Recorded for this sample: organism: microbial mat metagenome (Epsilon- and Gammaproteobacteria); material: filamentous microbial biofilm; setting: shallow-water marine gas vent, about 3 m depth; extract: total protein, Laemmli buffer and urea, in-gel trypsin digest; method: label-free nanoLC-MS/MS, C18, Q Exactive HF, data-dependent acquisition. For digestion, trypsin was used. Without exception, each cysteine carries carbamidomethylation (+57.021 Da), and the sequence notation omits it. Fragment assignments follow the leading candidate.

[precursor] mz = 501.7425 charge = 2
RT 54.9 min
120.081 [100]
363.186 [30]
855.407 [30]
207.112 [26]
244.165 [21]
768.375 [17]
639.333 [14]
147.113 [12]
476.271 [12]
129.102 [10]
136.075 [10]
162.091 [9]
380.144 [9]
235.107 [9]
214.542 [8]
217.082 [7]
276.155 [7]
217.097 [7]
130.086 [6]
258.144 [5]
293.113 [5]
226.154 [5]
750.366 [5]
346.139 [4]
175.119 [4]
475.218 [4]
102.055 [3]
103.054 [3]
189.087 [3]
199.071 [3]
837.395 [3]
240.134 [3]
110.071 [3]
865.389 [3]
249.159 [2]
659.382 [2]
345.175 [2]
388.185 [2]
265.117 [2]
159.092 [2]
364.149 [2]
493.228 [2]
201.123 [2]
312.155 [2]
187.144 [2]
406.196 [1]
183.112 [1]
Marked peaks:
* 147.113 = y1
* 276.155 = y2
* 363.186 = y3
* 476.271 = y4
* 639.333 = y5
* 768.375 = y6
* 855.407 = y7
* 235.107 = b2
* 364.149 = b3
* 129.102 = y1-H2O
* 130.086 = y1-NH3
* 258.144 = y2-H2O
* 345.175 = y3-H2O
* 750.366 = y6-H2O
* 837.395 = y7-H2O
* 217.097 = b2-H2O
* 346.139 = b3-H2O
* 207.112 = a2
* 493.228 = p-NH3++
* 183.112 = internal IS-H2O
* 189.087 = internal SE-CO
* 199.071 = internal SE-H2O
* 201.123 = internal IS
* 217.082 = internal SE
* 265.117 = internal EY-CO
* 293.113 = internal EY
* 380.144 = internal SEY
* 388.185 = internal EYI-H2O
* 406.196 = internal EYI
* 102.055 = imm E
* 120.081 = imm F
* 136.075 = imm Y
First choice: FSEYISEK (0.99)
Molecular formula: C46H67N9O16; Monoisotopic mass: 1001.4706 Da; Share of listed intensity explained: 83%; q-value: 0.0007; Precursor neutral mass: 1001.470 Da